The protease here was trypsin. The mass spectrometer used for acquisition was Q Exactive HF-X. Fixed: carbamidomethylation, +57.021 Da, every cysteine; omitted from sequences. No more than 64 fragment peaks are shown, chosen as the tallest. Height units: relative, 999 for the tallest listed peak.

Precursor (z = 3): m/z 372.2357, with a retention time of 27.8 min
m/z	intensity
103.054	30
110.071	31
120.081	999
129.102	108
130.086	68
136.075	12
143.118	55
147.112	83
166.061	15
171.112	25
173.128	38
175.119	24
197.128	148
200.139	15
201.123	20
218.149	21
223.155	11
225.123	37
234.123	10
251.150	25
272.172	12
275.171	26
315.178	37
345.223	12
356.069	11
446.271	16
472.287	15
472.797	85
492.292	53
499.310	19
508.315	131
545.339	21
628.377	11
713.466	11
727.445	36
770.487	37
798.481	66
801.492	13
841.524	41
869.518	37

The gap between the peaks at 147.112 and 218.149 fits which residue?
Gap: 71.037 | Match: alanine (A) | Residue mass: 71.037

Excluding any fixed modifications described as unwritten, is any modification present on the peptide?
No, nothing to report.

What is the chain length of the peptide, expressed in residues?
It has 11 residues.

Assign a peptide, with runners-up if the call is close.
GLSLTRVGLAK
ID confidence: 99%

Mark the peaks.
147.112 (y1) | 218.149 (y2) | 472.797 (y9^2) | 171.112 (b2) | 628.377 (b6) | 727.445 (b7) | 129.102 (y1-18) | 130.086 (y1-17) | 200.139 (y2-18) | 201.123 (y2-17) | 143.118 (a2)